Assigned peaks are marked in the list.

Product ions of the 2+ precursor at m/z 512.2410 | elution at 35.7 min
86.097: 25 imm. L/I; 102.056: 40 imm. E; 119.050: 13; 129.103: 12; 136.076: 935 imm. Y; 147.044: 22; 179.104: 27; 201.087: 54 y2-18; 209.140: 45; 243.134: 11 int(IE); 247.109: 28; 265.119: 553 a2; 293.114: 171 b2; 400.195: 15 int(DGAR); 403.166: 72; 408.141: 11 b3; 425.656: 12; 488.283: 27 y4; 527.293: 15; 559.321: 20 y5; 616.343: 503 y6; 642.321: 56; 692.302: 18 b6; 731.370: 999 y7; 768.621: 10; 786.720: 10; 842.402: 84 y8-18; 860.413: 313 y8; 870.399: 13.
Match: YEDGARIEA - firm, 99%
Modifications: none; Elemental formula: C43H66N12O17; Theoretical neutral mass: 1022.4669 Da; Mass error: +0.5 ppm; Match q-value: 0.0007; From protein: Serine/threonine-protein phosphatase PGAM5, mitochondrial (PGAM5, Q96HS1); Taxon: Homo sapiens; Neutral mass: 1022.467 Da; Order not shown by the fragments: I7-A9

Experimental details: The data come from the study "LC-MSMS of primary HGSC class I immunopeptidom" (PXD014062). The sample derives from Homo sapiens. Experimental condition: material: ovarian tumor tissue; clinical group: high-grade serous ovarian carcinoma; extract: MHC class I immunoprecipitated peptides (W6/32). Digestion: none; peptides measured without protease treatment. What were the spectra measured on? Q Exactive HF.